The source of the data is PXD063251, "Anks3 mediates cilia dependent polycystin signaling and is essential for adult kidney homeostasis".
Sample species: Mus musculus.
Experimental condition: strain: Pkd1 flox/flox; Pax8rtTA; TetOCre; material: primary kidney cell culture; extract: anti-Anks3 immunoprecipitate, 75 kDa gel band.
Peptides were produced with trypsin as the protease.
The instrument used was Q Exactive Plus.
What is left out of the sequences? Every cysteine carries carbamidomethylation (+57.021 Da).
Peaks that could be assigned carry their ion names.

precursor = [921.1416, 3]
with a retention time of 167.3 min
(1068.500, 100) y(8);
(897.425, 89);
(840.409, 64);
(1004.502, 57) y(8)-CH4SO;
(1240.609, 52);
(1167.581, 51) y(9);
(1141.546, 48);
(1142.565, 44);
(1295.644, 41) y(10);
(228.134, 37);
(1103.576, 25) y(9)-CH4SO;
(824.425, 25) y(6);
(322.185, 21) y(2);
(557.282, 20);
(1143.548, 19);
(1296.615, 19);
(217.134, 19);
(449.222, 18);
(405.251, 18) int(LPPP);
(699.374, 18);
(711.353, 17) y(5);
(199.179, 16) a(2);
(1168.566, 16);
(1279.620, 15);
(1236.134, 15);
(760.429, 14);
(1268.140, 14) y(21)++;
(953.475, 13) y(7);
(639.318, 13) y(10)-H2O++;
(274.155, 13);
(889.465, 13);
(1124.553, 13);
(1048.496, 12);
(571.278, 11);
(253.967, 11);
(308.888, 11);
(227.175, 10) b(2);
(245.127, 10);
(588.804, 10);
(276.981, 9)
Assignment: LLPPPICFQGPFVQVDELM[+15.9949]EIFR
P(correct): 0.90
Modified residues: oxidation on M19 | Precursor mass error: +0.4 ppm | Matched intensity: 41% | Bonds covered: 8 of 22 | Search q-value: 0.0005 | Measured neutral mass: 2760.403 Da | Residues whose order the peaks leave open: P3-V13, M19-I21, F22-R23